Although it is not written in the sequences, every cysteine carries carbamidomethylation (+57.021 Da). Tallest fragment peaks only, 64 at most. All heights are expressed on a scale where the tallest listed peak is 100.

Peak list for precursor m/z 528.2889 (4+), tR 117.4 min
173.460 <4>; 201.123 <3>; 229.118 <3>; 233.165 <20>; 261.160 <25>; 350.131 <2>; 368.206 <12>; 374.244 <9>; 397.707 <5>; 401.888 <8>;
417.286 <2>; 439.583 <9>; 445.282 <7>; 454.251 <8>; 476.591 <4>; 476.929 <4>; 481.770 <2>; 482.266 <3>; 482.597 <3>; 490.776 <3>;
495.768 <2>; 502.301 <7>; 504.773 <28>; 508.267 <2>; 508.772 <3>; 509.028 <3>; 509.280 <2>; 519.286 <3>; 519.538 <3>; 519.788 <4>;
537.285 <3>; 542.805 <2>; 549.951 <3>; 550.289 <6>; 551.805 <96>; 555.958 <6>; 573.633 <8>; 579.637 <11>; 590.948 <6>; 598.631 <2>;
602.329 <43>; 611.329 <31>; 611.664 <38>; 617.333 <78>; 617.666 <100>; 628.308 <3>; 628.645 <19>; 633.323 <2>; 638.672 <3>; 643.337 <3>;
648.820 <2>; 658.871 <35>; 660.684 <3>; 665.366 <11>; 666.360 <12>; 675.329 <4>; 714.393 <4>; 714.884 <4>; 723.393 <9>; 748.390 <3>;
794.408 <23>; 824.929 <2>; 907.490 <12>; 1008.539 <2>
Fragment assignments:
201.123: internal DI-CO
229.118: internal DI
233.165: a2
261.160: b2
368.206: y9^3
374.244: b3
401.888: y10^3
417.286: a4
439.583: y11^3
445.282: b4
482.597: y12^3
502.301: b5
542.805: y9-H2O^2
551.805: y9^2
555.958: y14^3
579.637: y15^3
602.329: y10^2
617.333: y16^3
617.666: y16^3 iso1
658.871: y11^2
665.366: b6
666.360: y17^3
714.393: y12-H2O^2
714.884: y12-NH3^2
723.393: y12^2
794.408: b7
824.929: y14-NH3^2
907.490: b8
1008.539: b9
Likeliest peptide: LFLAGYELTPTMRDINKK
P(correct): 99%
Mods: none
Chemical formula: C96H156N24O27S
Theoretical neutral mass: 2109.1292 Da
Precursor mass error: -1.3 ppm
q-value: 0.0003
Source protein: Vacuolar protein sorting-associated protein 26B (Vps26b, Q8C0E2)
Precursor neutral mass: 2109.126 Da
Residues whose order the peaks leave open: P10-K18

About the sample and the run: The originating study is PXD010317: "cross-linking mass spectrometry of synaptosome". Taxon: Mus musculus. The sample: run type: fraction series; strain: C57BL/6; material: hippocampus; extract: synaptosome fraction; treatment: DSSO cross-linking; fraction: SCX fraction 18. The protease used was trypsin. Acquisition: CID on LTQ Orbitrap Elite.